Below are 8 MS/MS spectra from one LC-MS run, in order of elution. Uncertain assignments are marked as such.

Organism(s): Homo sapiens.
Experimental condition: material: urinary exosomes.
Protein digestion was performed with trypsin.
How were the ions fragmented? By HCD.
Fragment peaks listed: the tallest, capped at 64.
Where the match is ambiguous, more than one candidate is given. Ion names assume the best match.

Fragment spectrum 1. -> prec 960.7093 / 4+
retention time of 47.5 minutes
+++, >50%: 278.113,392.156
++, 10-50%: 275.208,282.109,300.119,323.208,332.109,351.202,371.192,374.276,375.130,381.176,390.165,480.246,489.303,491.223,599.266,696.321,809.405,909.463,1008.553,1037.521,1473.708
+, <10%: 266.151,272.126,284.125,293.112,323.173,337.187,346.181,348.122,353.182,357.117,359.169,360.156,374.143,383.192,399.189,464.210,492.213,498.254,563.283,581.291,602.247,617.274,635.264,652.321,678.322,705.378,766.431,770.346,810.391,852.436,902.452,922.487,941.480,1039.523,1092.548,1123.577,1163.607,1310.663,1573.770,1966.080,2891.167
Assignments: y2+ = 275.208 | y3+ = 374.276 | y4+ = 489.303 | y6+ = 705.378 | y7+ = 852.436 | y8+ = 909.463 | b2+ = 278.113 | b3+ = 392.156 | b4+ = 491.223 | b3-H2O+ = 374.143 | b3-NH3+ = 375.130 | int APP = 266.151 | int AEA = 272.126 | int PDS-H2O = 282.109 | int PDS = 300.119 | int APPG = 323.173 | int TDD = 332.109 | int VVM(+15.99) = 346.181 | int M(+15.99)AE = 348.122 | int PPGV = 351.202 | int PGVE = 383.192 | int PYE = 390.165 | int PDSV = 399.189 | int PPGVE = 480.246 | int PDSVV = 498.254 | int PPGVET = 581.291 | int PGVETD = 599.266 | int PYEPD = 602.247
Assignment: NYNVPYEPDSVVM(+15.99)AEAPPGVETDLIDVGFTDDVKK (confidence 90%)
Calculated monoisotopic mass: 3838.8135 Da | Mass error: -1.4 ppm | Intensity explained: 61% | Bonds covered: 9 of 34 | Source protein: IST1 homolog (IST1, P53990) | Order taken from the database: N1-Y2, P5-V27, T30-D31

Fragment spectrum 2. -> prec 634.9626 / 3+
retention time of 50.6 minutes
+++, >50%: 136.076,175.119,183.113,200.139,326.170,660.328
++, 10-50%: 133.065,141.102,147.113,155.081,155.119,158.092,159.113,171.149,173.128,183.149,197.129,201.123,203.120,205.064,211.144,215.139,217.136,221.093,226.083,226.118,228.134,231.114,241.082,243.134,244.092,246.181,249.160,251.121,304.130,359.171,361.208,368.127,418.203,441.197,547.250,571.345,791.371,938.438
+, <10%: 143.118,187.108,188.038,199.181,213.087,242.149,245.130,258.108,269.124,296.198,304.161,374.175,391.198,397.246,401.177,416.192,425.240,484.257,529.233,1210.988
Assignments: y1+ = 175.119 | y2+ = 304.161 | y3+ = 418.203 | y4+ = 547.250 | y5+ = 660.328 | y6+ = 791.371 | y7+ = 938.438 | b2+ = 228.134 | b3+ = 391.198 | y1-NH3+ = 158.092 | y3-NH3+ = 401.177 | y4-H2O+ = 529.233 | a2+ = 200.139 | int YGM(+15.99) = 368.127 | int MLE = 374.175 | Y immonium = 136.076
Assignment: NLYGM(+15.99)LQEFMLENER (confidence 99%)
Calculated monoisotopic mass: 1901.8652 Da | Mass error: +0.4 ppm | Intensity explained: 38% | Bonds covered: 9 of 14 | Source protein: Kinesin-like protein KIF12 (KIF12, Q96FN5) | Order taken from the database: N1-L2, G4-E8

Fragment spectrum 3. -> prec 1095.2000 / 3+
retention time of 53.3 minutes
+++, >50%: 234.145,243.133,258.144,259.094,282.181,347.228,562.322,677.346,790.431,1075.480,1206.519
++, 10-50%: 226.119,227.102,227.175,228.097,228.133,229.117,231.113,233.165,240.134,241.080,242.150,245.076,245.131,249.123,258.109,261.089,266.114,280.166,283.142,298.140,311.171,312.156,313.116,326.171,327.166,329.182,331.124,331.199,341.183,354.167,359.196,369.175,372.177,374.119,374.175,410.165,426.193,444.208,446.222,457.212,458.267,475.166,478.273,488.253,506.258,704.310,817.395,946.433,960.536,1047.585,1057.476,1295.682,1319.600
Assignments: y2+ = 234.145 | y3+ = 347.228 | y5+ = 562.322 | y6+ = 677.346 | y7+ = 790.431 | y9+ = 960.536 | y12+ = 1295.682 | b3+ = 331.199 | b4+ = 446.222 | b6+ = 704.310 | b7+ = 817.395 | b8+ = 946.433 | b9+ = 1075.480 | b10+ = 1206.519 | b11+ = 1319.600 | y4-NH3+ = 458.267 | b9-H2O+ = 1057.476 | int SGI-H2O = 240.134 | int SGI = 258.144 | int PAI = 282.181 | int SQI-H2O = 311.171 | int DSQ-H2O = 313.116 | int SQI = 329.182 | int DSQ = 331.124 | int EEL-H2O = 354.167 | int EEL = 372.177 | int DEE = 374.119 | int EML = 374.175 | int IDSQ = 444.208 | int TDEE = 475.166
Assignment: KTTDEELEEMLESGN(+0.98)PAIFTSGIIDSQISK (confidence 50%) / KTTDEELEEMLESGNPAIFTSGIIDSQISK as its M+1 isotope (confidence 45%)
Source protein: Syntaxin-3 (STX3, Q13277)

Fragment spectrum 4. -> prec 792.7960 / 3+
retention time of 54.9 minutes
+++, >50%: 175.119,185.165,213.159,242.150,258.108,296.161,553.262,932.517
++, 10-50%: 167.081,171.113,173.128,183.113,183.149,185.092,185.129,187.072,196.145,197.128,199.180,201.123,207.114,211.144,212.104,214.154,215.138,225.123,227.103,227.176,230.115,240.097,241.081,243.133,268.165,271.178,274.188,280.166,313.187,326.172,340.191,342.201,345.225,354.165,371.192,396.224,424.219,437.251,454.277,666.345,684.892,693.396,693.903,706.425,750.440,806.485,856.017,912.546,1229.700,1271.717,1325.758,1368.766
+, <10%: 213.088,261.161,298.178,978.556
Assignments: y1+ = 175.119 | y3+ = 345.225 | y6+ = 706.425 | y8+ = 932.517 | y12++ = 693.396 | y14++ = 806.485 | y15++ = 856.017 | b3+ = 296.161 | b4+ = 424.219 | b5+ = 553.262 | b6+ = 666.345 | y2-NH3+ = 271.178 | y12-NH3+ = 1368.766 | y12-NH3++ = 684.892 | b12-NH3+ = 1271.717 | a3+ = 268.165 | a4+ = 396.224 | int LPS-H2O = 280.166 | int LPS = 298.178 | int ALQ = 313.187 | int EIV = 342.201 | int LQE = 371.192 | int PSLR = 454.277 | y12++ 13C = 693.903
Assignment: (-17.03)-QALQEIVILPSLRPELFTGLR (confidence 95%)
Calculated monoisotopic mass: 2375.3577 Da | Mass error: +3.6 ppm | Intensity explained: 42% | Bonds covered: 10 of 20 | Source protein: Spastin (SPAST, Q9UBP0) | Order taken from the database: Q1-L3, P10-R13, P14-E15, L16-T18, G19-L20

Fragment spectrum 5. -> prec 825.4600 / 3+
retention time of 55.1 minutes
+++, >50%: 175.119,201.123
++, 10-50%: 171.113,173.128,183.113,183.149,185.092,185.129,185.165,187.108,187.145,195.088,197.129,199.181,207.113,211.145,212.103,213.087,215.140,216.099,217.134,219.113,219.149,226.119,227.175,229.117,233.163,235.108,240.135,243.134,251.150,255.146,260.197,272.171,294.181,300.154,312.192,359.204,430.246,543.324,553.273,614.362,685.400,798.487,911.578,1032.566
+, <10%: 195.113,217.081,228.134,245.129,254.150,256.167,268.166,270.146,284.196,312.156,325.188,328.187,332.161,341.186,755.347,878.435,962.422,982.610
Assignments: y1+ = 175.119 | y2+ = 272.171 | y3+ = 359.204 | y4+ = 430.246 | y5+ = 543.324 | y6+ = 614.362 | y7+ = 685.400 | y8+ = 798.487 | y9+ = 911.578 | y10+ = 982.610 | b2+ = 235.108 | b3+ = 332.161 | y2-NH3+ = 255.146 | a2+ = 207.113 | int LAA = 256.167 | int PLT-H2O = 294.181 | int PLT = 312.192
Assignment: AYPLTLGSNIGTTTTAILAALASPR as its M+1 isotope (confidence 85%) / AYPLTLGSN(+0.98)IGTTTTAILAALASPR (confidence 5%)
Calculated monoisotopic mass: 2472.3588 Da | Intensity explained: 35% | Bonds covered: 12 of 24 | Source protein: Sodium-dependent phosphate transport protein 2A (SLC34A1, Q06495) | Order taken from the database: A1-Y2, L4-T15

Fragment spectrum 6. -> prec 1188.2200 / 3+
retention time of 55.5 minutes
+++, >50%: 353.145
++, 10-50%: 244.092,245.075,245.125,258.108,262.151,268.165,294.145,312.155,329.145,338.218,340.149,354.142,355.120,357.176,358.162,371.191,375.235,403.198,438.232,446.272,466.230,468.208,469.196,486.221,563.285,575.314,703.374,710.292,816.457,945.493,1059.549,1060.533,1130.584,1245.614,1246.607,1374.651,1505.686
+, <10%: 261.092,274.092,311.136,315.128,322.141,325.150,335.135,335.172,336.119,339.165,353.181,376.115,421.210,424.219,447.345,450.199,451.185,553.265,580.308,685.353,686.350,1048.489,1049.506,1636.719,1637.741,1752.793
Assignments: y2+ = 262.151 | y3+ = 375.235 | y4+ = 446.272 | y5+ = 575.314 | y6+ = 703.374 | y7+ = 816.457 | y8+ = 945.493 | y9+ = 1059.549 | y10+ = 1130.584 | y11+ = 1245.614 | y12+ = 1374.651 | y13+ = 1505.686 | y2-NH3+ = 245.125 | y6-NH3+ = 686.350 | b3-H2O+ = 338.218 | int QEA-H2O = 311.136 | int ANE = 315.128 | int QEA = 329.145 | int IED-H2O = 340.149 | int QIE-H2O = 353.181 | int IDQ = 357.176 | int IED = 358.162 | int QIE = 371.191 | int MED = 376.115 | int DQIE = 486.221 | y11+ 13C = 1246.607
Assignment: QVKIDQIEDLQDQLEDM(+15.99)MEDANEIQEALSR (confidence 85%) / QVKIDQIEDLQDQLEDMM(+15.99)EDANEIQEALSR (confidence 5%)
Calculated monoisotopic mass: 3561.6451 Da | Mass error: -1.9 ppm | Intensity explained: 49% | Bonds covered: 12 of 29 | Source protein: Charged multivesicular body protein 5 (CHMP5, Q9NZZ3) | Order taken from the database: Q1-M17, S29-R30

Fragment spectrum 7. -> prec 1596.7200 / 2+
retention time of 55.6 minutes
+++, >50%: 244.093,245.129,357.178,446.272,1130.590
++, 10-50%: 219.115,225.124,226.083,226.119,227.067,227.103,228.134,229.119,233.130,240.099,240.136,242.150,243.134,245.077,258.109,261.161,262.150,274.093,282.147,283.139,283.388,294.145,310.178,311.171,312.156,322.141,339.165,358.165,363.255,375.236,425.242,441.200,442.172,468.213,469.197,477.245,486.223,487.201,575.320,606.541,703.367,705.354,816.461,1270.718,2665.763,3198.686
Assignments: y2+ = 262.150 | y3+ = 375.236 | y4+ = 446.272 | y5+ = 575.320 | y6+ = 703.367 | y7+ = 816.461 | y10+ = 1130.590 | b2+ = 229.119 | b3+ = 357.178 | y2-NH3+ = 245.129 | b3-H2O+ = 339.165 | int DQIE = 486.223
Assignment: IDQIEDLQDQLEDMMEDANEIQEALSR as its M+1 isotope (confidence 80%)

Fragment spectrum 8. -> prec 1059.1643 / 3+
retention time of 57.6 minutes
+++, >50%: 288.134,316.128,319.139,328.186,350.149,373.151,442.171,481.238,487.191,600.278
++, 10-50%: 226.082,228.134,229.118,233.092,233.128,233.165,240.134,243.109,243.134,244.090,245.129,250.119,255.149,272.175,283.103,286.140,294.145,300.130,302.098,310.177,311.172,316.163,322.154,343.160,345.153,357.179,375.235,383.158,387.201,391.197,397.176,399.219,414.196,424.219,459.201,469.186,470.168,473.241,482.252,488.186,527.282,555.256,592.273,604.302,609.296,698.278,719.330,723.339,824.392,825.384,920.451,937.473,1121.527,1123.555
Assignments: y2+ = 310.177 | y3+ = 424.219 | y4+ = 481.238 | y5+ = 609.296 | y6+ = 723.339 | y7+ = 824.392 | y8+ = 937.473 | y9+ = 1123.555 | b3+ = 316.128 | b4+ = 373.151 | b5+ = 487.191 | b6+ = 600.278 | y5-NH3+ = 592.273 | y8-NH3+ = 920.451 | b5-H2O+ = 469.186 | b5-NH3+ = 470.168 | b7-NH3+ = 698.278 | a3+ = 288.134 | a4+ = 345.153 | a5+ = 459.201 | int IDG = 286.140 | int NQG = 300.130 | int DGE = 302.098 | int FGN = 319.139 | int NID = 343.160 | int LEN = 357.179 | int NIY = 391.197 | int GLEN = 414.196
Assignment: (-17.03)-QGFGNIDGEYWLGLENIYWLTNQGNYK (confidence 90%)
Calculated monoisotopic mass: 3174.4723 Da | Mass error: -0.4 ppm | Intensity explained: 51% | Bonds covered: 12 of 26 | Source protein: Angiopoietin-related protein 2 (ANGPTL2, Q9UKU9) | Order taken from the database: Q1-F3, D7-Y18, Y26-K27